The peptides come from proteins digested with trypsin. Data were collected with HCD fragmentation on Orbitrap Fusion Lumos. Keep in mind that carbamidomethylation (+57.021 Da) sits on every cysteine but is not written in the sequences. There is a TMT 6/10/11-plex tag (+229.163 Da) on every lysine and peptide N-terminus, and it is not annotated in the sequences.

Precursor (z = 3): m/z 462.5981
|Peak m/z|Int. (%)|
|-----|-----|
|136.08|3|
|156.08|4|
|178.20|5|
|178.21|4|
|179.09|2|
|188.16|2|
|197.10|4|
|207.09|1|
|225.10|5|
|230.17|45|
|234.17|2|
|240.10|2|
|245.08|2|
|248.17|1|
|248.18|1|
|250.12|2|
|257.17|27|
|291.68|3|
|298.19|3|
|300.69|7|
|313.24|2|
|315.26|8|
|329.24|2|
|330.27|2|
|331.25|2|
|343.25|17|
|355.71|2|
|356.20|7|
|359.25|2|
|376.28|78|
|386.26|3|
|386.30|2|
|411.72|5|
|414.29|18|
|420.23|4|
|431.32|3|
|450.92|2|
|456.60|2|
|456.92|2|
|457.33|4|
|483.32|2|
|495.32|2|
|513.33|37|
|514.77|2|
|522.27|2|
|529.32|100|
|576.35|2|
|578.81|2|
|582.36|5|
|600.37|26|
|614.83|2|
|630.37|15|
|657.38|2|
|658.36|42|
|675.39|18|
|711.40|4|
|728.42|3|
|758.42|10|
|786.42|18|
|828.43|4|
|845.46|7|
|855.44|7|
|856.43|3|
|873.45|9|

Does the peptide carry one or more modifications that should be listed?
No modifications to list.

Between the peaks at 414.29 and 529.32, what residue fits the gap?
The distance between the peaks is 115.03, which fits the residue mass of aspartate (D), 115.03.

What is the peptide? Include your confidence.
1) LADEQSHK (prob. 0.99)

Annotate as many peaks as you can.
197.10	internal SH-CO
207.09	internal SH-H2O
225.10	internal SH
230.17	intact tag
245.08	internal DE
257.17	y2(2+)
291.68	y3-H2O(2+)
300.69	y3(2+)
315.26	a1
343.25	b1
355.71	y4-H2O(2+)
356.20	y4-NH3(2+)
359.25	y1-NH3
376.28	y1
386.30	a2
414.29	b2
420.23	y5-H2O(2+)
456.60	precursor-H2O(3+)
456.92	precursor-NH3(3+)
495.32	y2-H2O
513.33	y2
522.27	y7(2+)
529.32	b3
582.36	y3-H2O
600.37	y3
630.37	a4
658.36	b4
711.40	y4-NH3
728.42	y4
758.42	a5
786.42	b5
845.46	a6
855.44	b6-H2O
856.43	b6-NH3
873.45	b6